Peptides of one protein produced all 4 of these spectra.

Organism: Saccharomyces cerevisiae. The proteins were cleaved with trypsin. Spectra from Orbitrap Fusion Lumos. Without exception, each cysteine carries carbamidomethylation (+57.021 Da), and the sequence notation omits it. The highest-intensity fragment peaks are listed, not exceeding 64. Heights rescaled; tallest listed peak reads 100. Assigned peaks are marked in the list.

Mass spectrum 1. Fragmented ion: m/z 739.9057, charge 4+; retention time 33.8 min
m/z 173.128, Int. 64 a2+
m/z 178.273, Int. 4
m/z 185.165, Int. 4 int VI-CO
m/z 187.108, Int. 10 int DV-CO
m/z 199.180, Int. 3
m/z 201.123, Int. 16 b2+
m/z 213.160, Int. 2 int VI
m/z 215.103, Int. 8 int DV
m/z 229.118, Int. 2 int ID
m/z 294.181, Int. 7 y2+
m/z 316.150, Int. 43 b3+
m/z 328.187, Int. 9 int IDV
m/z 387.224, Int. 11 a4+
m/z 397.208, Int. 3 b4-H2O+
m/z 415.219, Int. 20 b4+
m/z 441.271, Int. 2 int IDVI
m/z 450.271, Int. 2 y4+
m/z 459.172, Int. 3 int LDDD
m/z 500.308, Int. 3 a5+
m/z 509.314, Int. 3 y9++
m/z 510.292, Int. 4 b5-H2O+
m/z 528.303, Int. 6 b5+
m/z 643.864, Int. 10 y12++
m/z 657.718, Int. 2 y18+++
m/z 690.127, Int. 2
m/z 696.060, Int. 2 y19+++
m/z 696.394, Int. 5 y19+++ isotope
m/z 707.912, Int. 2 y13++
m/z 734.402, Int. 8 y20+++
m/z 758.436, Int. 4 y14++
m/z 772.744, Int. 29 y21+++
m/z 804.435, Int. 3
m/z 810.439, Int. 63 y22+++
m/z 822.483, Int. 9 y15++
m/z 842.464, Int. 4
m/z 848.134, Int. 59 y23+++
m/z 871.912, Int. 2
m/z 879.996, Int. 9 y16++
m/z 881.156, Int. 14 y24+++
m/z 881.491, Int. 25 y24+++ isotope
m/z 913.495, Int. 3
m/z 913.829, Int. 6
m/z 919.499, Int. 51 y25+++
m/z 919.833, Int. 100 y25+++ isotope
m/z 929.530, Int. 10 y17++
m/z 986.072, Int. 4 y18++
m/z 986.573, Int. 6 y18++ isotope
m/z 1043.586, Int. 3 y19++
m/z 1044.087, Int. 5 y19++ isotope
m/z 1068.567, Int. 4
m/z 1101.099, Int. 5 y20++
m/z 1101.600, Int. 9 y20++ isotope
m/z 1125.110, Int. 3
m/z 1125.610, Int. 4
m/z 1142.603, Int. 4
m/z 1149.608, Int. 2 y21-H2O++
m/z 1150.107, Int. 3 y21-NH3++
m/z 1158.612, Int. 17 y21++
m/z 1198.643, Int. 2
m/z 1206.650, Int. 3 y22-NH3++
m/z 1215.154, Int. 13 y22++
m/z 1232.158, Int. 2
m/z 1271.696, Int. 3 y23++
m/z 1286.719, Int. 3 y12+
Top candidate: SIDVILDDDLVDKTKPGDRVNVVGVFK
Confidence in the match: 99%

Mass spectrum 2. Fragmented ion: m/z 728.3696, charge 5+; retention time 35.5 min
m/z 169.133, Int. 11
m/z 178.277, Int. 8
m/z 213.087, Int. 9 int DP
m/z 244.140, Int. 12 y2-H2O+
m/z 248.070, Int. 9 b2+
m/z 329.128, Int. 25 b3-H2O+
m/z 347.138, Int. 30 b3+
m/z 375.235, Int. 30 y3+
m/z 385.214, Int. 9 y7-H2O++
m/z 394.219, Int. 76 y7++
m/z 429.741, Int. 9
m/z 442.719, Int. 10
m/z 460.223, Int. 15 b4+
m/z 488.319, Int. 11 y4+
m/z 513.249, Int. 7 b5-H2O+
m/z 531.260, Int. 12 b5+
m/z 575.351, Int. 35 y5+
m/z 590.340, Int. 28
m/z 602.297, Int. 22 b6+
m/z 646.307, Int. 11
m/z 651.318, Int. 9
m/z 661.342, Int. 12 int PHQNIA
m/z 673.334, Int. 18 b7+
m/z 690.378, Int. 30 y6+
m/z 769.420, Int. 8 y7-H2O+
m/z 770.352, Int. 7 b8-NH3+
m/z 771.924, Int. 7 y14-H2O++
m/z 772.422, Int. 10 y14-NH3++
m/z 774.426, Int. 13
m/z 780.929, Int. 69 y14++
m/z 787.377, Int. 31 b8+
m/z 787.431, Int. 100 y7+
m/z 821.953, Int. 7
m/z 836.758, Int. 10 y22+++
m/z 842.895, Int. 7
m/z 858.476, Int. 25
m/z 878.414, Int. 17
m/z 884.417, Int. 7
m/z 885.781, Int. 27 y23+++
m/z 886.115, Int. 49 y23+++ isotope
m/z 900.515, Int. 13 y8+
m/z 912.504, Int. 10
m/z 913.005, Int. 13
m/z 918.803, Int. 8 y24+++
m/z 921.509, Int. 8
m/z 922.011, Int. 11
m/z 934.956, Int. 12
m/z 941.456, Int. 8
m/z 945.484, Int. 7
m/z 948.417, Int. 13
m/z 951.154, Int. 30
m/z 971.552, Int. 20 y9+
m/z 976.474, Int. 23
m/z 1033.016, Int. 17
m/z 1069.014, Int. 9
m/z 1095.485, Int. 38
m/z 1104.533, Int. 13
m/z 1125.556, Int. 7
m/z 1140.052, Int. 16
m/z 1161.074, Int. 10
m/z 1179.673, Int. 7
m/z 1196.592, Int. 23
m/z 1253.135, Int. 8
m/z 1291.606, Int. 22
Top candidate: CSVIAAANPVFGQYDVNRDPHQNIALPDSLLSR
Confidence in the match: 99%

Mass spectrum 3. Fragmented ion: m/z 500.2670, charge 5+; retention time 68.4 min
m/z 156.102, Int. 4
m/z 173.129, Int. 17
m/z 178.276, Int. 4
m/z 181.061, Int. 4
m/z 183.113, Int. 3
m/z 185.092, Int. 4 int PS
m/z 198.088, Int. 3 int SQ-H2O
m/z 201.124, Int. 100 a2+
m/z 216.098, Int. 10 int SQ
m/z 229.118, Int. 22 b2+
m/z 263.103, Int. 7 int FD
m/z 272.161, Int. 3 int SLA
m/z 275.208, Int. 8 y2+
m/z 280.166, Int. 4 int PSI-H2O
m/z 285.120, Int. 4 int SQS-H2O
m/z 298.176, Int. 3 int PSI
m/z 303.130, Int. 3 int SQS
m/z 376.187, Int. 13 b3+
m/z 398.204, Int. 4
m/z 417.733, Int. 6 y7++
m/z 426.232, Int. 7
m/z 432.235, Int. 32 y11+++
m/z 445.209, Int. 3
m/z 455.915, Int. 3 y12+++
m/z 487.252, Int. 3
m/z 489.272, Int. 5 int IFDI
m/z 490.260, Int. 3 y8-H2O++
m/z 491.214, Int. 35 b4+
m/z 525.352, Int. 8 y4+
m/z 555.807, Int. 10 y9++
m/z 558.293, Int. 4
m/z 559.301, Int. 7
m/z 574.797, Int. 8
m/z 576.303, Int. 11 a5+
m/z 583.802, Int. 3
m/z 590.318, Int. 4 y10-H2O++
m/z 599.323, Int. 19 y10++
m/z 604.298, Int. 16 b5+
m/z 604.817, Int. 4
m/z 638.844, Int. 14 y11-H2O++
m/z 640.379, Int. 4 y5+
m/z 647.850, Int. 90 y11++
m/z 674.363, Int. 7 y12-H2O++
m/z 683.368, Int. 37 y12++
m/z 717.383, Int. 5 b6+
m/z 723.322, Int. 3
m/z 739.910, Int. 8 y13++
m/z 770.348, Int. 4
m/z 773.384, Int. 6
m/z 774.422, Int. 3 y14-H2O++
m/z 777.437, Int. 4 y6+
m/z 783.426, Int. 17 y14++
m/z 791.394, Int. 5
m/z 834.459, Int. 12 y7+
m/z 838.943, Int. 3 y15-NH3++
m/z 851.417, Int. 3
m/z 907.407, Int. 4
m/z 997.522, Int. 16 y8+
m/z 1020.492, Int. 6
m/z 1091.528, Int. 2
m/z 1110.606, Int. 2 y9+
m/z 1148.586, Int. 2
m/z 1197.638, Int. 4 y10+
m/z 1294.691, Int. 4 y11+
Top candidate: DIFDILSQSLAPSIYGHDHIKK
Confidence in the match: 99%

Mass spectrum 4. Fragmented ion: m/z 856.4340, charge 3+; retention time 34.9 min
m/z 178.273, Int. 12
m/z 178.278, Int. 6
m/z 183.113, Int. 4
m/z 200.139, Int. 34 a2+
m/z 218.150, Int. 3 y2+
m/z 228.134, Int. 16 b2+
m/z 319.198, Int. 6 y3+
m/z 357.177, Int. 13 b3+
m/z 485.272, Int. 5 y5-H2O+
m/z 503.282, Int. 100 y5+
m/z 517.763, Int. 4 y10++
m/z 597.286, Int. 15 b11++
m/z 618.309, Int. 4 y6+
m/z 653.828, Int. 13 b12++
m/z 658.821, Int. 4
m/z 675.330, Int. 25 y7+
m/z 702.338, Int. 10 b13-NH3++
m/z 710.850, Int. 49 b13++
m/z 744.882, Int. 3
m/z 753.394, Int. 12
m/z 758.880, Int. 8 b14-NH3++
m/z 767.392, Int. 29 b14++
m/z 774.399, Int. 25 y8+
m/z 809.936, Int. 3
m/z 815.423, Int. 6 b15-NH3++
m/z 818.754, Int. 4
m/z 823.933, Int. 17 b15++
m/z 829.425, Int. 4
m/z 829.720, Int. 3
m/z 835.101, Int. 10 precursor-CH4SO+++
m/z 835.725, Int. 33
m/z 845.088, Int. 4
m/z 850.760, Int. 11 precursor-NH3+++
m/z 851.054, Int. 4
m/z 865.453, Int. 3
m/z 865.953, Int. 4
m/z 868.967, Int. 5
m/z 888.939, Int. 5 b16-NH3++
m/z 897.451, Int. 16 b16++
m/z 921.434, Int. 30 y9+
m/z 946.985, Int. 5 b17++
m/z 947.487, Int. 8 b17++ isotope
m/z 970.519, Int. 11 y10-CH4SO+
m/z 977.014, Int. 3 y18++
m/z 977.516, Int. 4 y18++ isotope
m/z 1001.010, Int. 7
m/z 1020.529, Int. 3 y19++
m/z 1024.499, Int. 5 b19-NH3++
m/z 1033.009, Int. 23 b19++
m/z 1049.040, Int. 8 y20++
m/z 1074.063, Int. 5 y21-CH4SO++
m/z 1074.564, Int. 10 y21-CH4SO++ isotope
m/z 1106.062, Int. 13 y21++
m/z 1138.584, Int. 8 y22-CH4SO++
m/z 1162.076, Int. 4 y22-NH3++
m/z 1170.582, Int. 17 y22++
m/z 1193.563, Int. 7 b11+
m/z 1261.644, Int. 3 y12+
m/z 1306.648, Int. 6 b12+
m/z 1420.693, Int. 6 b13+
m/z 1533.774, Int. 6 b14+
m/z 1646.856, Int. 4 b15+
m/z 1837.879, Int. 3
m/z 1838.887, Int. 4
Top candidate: NLENGSHLRGDINILM[Oxidation]VGDPSTAK
Confidence in the match: 99%

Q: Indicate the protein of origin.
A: DNA replication licensing factor MCM3 (MCM3, P24279).

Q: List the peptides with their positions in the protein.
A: SIDVILDDDLVDKTKPGDRVNVVGVFK (273-299), DIFDILSQSLAPSIYGHDHIKK (358-379), NLENGSHLRGDINILMVGDPSTAK (392-415), CSVIAAANPVFGQYDVNRDPHQNIALPDSLLSR (510-542).

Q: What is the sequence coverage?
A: The covered part amounts to 106 of 971 residues (11%).